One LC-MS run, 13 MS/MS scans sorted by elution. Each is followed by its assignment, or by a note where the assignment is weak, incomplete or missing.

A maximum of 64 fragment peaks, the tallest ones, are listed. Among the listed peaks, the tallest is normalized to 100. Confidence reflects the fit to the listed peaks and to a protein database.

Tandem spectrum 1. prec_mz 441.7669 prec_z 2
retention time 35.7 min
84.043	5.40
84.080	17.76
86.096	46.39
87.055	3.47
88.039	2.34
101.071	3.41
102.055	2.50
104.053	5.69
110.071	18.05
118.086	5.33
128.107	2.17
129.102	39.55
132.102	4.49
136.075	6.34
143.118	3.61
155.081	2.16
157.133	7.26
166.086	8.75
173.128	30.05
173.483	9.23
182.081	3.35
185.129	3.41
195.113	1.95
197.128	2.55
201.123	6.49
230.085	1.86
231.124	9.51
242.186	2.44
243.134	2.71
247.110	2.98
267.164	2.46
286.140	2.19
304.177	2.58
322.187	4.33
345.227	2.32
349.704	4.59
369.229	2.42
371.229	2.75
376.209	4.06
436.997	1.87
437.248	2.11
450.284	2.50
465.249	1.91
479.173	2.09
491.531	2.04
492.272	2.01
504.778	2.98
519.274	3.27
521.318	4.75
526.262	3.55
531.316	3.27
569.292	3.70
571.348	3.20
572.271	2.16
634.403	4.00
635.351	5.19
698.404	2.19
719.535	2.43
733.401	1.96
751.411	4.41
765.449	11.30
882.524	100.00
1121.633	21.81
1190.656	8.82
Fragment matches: 84.080 -> immonium K-17, 86.096 -> immonium L/I, 104.053 -> immonium M, 110.071 -> immonium H, 118.086 -> y1, 157.133 -> a2, 185.129 -> b2, 304.177 -> b3-18, 322.187 -> b3, 349.704 -> y6^2+, 450.284 -> b4, 521.318 -> b5, 634.403 -> b6, 698.404 -> y6, 765.449 -> b7, 882.524 -> precursor
Sequence: ALHKAIMV - probable
Precursor mass error: +4.0 ppm; Cleavages seen: 6 of 7; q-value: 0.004; Observed mass: 881.519 Da

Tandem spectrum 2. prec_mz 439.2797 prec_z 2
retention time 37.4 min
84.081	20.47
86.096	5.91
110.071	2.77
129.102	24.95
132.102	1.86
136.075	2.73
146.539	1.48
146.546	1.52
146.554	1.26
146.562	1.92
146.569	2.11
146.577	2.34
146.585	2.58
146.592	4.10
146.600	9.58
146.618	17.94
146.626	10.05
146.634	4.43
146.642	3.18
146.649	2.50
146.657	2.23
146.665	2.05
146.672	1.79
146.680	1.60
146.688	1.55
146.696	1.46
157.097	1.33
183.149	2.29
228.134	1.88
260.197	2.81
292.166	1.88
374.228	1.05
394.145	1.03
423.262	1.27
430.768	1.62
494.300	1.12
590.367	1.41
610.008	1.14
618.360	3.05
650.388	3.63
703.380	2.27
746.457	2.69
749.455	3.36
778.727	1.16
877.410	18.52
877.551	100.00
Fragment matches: 84.081 -> immonium K-17, 86.096 -> immonium L/I, 132.102 -> y1, 136.075 -> immonium Y, 260.197 -> y2, 423.262 -> y3, 430.768 -> precursor-17^2+, 494.300 -> y4, 590.367 -> a6, 618.360 -> b6, 650.388 -> y6, 746.457 -> b7, 749.455 -> y7, 877.551 -> precursor
Sequence: KVGVAYKL - probable
Precursor mass error: +1.8 ppm; Cleavages seen: 6 of 7; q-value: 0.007; Observed mass: 876.545 Da

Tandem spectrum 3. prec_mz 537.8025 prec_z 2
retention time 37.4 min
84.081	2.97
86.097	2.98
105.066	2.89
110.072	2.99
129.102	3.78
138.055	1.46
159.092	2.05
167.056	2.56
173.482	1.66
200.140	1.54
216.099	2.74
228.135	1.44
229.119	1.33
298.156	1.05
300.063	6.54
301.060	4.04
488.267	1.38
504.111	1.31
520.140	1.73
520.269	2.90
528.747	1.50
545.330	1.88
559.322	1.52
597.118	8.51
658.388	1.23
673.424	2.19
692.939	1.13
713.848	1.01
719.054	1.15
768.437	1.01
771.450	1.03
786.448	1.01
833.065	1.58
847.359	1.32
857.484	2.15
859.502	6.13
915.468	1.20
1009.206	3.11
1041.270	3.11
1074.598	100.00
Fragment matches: 84.081 -> immonium K-17, 86.097 -> immonium L/I, 159.092 -> immonium W, 216.099 -> b2, 229.119 -> y2-18, 545.330 -> y5, 673.424 -> y6, 771.450 -> b6, 859.502 -> y7, 1074.598 -> precursor
Sequence: SQWKKIGEV - probable
Precursor mass error: +3.3 ppm; Cleavages seen: 4 of 8; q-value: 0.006; Observed mass: 1073.590 Da
Likely interfering peptide: AM(+15.99)AQVIGDRV, 2+, precursor 538.28. Ions: 559.322 -> y5, 658.388 -> y6, 786.448 -> y7, 857.484 -> y8

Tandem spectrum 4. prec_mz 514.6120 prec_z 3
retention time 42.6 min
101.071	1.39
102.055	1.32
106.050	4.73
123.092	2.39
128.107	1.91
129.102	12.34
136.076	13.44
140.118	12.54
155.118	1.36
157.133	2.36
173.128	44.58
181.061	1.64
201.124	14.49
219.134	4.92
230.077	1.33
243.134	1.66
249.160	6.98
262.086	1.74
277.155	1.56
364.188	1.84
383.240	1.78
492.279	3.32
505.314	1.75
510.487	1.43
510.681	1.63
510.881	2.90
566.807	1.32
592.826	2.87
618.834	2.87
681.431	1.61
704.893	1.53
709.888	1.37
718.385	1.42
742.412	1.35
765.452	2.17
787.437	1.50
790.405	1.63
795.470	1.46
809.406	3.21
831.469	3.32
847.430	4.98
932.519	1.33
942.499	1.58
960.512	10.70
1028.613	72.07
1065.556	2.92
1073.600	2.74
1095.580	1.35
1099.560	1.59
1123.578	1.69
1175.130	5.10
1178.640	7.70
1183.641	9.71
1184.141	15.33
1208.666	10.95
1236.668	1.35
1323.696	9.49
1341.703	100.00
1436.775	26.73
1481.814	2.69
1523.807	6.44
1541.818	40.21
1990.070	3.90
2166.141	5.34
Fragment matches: 102.055 -> immonium E, 106.050 -> y1, 136.076 -> immonium Y, 173.128 -> a2, 201.124 -> b2, 219.134 -> y2, 243.134 -> internal-LE, 249.160 -> internal-LY-28, 277.155 -> internal-LY, 364.188 -> b3, 709.888 -> b13-18^2+, 1065.556 -> y10, 1178.640 -> y11, 1323.696 -> b12, 1341.703 -> y12, 1436.775 -> b13, 1541.818 -> precursor
Sequence: SLYLETRKTSSGLS - probable
Precursor mass error: +2.9 ppm; Cleavages seen: 5 of 13; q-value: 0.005; Observed mass: 1540.814 Da

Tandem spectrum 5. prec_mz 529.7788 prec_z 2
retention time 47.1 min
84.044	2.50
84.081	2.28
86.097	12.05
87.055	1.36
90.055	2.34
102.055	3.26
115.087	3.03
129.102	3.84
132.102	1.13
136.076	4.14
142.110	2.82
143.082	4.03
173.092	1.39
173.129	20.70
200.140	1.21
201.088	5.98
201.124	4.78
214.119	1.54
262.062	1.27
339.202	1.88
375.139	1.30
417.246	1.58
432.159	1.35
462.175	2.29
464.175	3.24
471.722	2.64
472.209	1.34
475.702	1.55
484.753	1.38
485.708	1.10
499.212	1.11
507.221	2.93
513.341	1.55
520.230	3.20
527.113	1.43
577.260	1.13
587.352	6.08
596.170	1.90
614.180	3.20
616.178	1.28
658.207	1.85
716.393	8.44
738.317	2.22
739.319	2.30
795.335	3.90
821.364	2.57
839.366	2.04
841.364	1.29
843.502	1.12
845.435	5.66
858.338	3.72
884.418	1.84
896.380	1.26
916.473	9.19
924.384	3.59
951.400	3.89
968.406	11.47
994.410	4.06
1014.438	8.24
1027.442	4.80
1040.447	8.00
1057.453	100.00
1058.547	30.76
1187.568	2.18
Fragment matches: 84.044 -> immonium E-18, 86.097 -> immonium L/I, 102.055 -> immonium E, 115.087 -> a2, 132.102 -> y1, 143.082 -> b2, 214.119 -> b3, 417.246 -> y3, 472.209 -> b5, 587.352 -> y5, 716.393 -> y6, 845.435 -> y7, 916.473 -> y8, 1058.547 -> precursor
Sequence: AAAEEGLREL - secure
Precursor mass error: +2.5 ppm; Cleavages seen: 6 of 9; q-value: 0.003; Observed mass: 1057.543 Da

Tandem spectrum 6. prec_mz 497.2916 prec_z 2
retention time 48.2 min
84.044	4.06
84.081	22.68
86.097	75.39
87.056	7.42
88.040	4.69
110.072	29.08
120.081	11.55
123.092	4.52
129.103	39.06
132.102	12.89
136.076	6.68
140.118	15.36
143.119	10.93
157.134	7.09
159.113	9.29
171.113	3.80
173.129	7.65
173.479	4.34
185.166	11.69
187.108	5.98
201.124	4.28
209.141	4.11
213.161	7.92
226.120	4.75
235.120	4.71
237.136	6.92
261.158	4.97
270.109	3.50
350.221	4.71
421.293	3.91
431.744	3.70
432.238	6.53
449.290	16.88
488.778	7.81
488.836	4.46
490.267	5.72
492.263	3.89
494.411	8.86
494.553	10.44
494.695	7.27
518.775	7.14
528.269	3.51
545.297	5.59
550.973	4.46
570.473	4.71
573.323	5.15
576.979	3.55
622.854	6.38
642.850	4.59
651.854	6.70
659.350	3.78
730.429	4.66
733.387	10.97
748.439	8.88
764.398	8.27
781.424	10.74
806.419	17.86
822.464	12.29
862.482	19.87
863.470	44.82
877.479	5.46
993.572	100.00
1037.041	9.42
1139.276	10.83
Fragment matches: 86.097 -> immonium L/I, 87.056 -> immonium N, 110.072 -> immonium H, 132.102 -> y1, 185.166 -> a2, 213.161 -> b2, 350.221 -> internal-LVH, 421.293 -> a4, 431.744 -> b8^2+, 449.290 -> b4, 488.778 -> precursor-17^2+, 528.269 -> y5-17, 545.297 -> y5, 730.429 -> b7-18, 748.439 -> b7, 764.398 -> y7-17, 781.424 -> y7, 862.482 -> b8, 877.479 -> y8-17, 993.572 -> precursor
Sequence: VLVHPTTNL - uncertain
Observed mass: 992.569 Da

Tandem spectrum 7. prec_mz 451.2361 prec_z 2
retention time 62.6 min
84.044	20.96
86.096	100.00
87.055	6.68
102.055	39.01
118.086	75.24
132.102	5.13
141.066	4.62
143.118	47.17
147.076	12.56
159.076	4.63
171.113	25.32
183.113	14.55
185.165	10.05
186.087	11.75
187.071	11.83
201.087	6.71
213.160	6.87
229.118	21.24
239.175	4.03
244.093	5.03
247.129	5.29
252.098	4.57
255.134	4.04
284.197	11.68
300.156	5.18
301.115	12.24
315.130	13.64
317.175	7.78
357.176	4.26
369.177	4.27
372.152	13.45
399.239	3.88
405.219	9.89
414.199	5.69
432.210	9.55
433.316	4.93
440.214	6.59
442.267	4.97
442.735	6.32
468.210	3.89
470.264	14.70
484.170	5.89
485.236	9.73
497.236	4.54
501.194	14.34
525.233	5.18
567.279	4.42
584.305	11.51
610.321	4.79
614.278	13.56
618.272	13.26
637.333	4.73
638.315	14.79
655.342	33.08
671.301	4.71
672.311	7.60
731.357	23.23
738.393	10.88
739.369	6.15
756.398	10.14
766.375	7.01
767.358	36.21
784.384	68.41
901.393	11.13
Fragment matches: 84.044 -> immonium E-18, 86.096 -> immonium L/I, 102.055 -> immonium E, 118.086 -> y1, 143.118 -> a2, 159.076 -> internal-GE-28, 171.113 -> b2, 186.087 -> internal-GQ, 187.071 -> internal-GE, 229.118 -> y2-18, 244.093 -> internal-GEG, 247.129 -> y2, 284.197 -> b3, 300.156 -> internal-LGE, 315.130 -> internal-EGQ, 357.176 -> y3-18, 372.152 -> internal-GEGQ, 414.199 -> y4-18, 432.210 -> y4, 442.267 -> a5, 470.264 -> b5, 618.272 -> y6, 637.333 -> b7-18, 638.315 -> b7-17, 655.342 -> b7, 731.357 -> y7, 766.375 -> b8-18, 767.358 -> b8-17, 784.384 -> b8
Sequence: VALGEGQEV - uncertain; GIENIQEV - outside chance
Observed mass: 900.458 Da

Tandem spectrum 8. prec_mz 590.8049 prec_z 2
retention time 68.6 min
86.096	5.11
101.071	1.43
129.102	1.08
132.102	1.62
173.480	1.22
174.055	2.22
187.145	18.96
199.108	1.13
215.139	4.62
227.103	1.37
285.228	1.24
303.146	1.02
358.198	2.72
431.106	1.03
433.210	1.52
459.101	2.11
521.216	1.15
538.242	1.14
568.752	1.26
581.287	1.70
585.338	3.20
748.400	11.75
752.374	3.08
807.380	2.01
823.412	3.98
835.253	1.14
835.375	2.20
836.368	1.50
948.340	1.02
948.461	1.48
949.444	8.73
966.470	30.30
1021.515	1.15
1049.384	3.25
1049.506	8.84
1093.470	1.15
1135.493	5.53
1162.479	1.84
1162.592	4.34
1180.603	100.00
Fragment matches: 86.096 -> immonium L/I, 132.102 -> y1, 187.145 -> a2, 215.139 -> b2, 433.210 -> b4, 748.400 -> y7, 948.461 -> b9, 966.470 -> y9, 1021.515 -> a10, 1049.506 -> b10, 1180.603 -> precursor
Sequence: TLMSCGLLETL - uncertain
Observed mass: 1179.595 Da

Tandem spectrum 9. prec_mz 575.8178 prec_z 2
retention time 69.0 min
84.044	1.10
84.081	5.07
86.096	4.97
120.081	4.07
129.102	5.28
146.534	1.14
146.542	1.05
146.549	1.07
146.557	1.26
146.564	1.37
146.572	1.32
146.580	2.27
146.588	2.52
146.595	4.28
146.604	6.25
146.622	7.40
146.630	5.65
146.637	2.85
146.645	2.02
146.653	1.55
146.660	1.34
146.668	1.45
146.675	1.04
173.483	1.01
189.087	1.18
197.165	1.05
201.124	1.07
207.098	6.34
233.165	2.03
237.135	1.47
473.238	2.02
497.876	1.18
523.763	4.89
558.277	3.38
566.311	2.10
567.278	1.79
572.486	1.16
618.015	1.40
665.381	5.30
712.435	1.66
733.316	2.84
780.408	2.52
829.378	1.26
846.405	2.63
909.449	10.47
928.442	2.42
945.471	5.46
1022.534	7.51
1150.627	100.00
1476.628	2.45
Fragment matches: 84.044 -> immonium E-18, 84.081 -> immonium K-17, 86.096 -> immonium L/I, 120.081 -> immonium F, 566.311 -> y4, 665.381 -> y5, 780.408 -> y6, 909.449 -> y7, 1022.534 -> y8, 1150.627 -> precursor
Sequence: KLEDVPRFF - secure
Precursor mass error: +2.4 ppm; Cleavages seen: 5 of 8; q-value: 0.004; Observed mass: 1149.621 Da

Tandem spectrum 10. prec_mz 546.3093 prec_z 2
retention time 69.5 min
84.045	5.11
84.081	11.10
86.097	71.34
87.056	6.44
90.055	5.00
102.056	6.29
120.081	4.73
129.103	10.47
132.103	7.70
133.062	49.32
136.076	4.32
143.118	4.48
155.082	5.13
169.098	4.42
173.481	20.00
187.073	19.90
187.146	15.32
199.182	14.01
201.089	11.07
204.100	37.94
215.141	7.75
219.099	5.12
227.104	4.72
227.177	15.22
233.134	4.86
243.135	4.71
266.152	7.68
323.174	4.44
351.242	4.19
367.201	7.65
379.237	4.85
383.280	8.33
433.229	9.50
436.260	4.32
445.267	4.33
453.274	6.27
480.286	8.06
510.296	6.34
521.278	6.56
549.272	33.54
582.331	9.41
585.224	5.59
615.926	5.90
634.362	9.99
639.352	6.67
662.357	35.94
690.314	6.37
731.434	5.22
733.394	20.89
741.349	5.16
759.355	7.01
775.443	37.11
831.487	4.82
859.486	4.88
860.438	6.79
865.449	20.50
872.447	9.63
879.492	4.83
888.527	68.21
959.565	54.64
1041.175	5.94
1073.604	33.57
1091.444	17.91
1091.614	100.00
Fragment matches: 84.045 -> immonium E-18, 86.097 -> immonium L/I, 87.056 -> immonium N, 102.056 -> immonium E, 133.062 -> y1, 155.082 -> internal-GP, 169.098 -> internal-PA, 187.073 -> y2-17, 199.182 -> a2, 204.100 -> y2, 227.104 -> internal-PE, 227.177 -> b2, 266.152 -> internal-PPA, 323.174 -> internal-GPPA, 379.237 -> internal-PPAI, 453.274 -> b4, 510.296 -> b5, 549.272 -> internal-PEGPPA, 582.331 -> y6, 639.352 -> y7, 775.443 -> b8, 865.449 -> y9, 888.527 -> b9, 959.565 -> b10, 1091.614 -> precursor
Sequence: LLPEGPPAIAN - probable
Precursor mass error: +1.6 ppm; Cleavages seen: 6 of 10; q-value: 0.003; Observed mass: 1090.604 Da

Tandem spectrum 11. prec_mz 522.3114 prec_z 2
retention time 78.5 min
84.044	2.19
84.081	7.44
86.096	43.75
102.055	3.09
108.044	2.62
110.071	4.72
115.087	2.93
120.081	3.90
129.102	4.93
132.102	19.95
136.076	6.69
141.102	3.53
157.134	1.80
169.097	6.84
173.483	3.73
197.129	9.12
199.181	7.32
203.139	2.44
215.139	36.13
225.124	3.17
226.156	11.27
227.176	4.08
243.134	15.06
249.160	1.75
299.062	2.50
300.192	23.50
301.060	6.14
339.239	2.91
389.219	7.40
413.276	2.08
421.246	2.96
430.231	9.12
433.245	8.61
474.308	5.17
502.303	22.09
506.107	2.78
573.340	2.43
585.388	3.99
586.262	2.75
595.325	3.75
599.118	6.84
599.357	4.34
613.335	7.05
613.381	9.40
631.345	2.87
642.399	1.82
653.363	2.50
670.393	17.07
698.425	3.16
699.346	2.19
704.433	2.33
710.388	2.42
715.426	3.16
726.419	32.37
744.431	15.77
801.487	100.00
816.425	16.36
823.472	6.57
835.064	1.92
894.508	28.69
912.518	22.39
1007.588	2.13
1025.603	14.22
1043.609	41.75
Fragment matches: 84.044 -> immonium E-18, 84.081 -> immonium K-17, 86.096 -> immonium L/I, 102.055 -> a1, 132.102 -> y1, 136.076 -> immonium Y, 141.102 -> internal-PA-28, 169.097 -> internal-PA, 203.139 -> y2, 215.139 -> a2, 225.124 -> b2-18, 226.156 -> internal-PK, 243.134 -> b2, 300.192 -> y3, 339.239 -> internal-LPK, 389.219 -> internal-PKY, 413.276 -> y4, 421.246 -> b7^2+, 502.303 -> internal-LPKY, 599.357 -> internal-PKYLP, 613.335 -> b5-18, 631.345 -> b5, 670.393 -> internal-PKYLPA, 704.433 -> y6, 726.419 -> b6-18, 744.431 -> b6, 801.487 -> y7, 823.472 -> b7-18, 894.508 -> b8-18, 912.518 -> b8, 1043.609 -> precursor
Sequence: ELPKYLPAL - secure
Precursor mass error: +1.9 ppm; Cleavages seen: 6 of 8; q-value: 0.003; Observed mass: 1042.608 Da

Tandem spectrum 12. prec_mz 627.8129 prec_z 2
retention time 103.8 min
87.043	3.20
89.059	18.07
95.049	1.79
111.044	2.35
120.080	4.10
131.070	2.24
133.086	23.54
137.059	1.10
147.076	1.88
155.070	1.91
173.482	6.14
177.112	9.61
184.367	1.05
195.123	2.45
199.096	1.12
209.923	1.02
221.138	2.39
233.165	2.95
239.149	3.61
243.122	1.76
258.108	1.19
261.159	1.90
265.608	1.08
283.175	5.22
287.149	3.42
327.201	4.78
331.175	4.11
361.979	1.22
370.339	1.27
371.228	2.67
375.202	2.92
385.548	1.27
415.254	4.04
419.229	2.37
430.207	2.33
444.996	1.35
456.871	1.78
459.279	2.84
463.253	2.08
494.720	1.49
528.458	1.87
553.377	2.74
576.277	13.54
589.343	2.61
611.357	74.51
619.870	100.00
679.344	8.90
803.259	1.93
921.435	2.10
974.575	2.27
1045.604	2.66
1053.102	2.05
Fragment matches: none made
Sequence: no reliable match
Observed mass: 1253.611 Da

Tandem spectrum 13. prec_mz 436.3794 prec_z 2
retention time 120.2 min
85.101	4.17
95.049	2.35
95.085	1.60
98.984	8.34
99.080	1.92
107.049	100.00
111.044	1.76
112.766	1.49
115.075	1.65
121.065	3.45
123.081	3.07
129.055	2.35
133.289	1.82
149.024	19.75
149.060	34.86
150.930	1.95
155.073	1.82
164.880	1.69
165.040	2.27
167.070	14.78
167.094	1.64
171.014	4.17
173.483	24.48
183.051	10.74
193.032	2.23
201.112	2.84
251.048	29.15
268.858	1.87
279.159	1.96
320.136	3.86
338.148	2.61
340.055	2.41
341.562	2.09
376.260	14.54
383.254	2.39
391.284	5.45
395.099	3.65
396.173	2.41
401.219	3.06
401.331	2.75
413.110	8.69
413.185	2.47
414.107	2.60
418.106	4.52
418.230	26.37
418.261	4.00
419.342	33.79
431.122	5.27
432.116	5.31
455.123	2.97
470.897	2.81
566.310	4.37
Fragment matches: none made
Sequence: none found
Observed mass: 870.744 Da

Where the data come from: Sample source (organism): Homo sapiens. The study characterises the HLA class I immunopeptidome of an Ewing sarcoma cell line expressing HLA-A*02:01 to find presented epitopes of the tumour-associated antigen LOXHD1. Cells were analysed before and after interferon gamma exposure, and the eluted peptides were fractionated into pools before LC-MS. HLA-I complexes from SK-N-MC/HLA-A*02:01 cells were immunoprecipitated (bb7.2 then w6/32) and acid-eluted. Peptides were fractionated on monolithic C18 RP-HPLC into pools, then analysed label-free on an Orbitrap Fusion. Conditions of this sample: run type: fraction series; strain: SK-N-MC expressing HLA-A*02:01; material: cells; health: Ewing sarcoma; treatment: untreated; extract: HLA class I peptides (bb7.2 immunoprecipitation); fraction: 7. The spectra come from peptides that were not subjected to protease digestion. These spectra were measured on Orbitrap Fusion.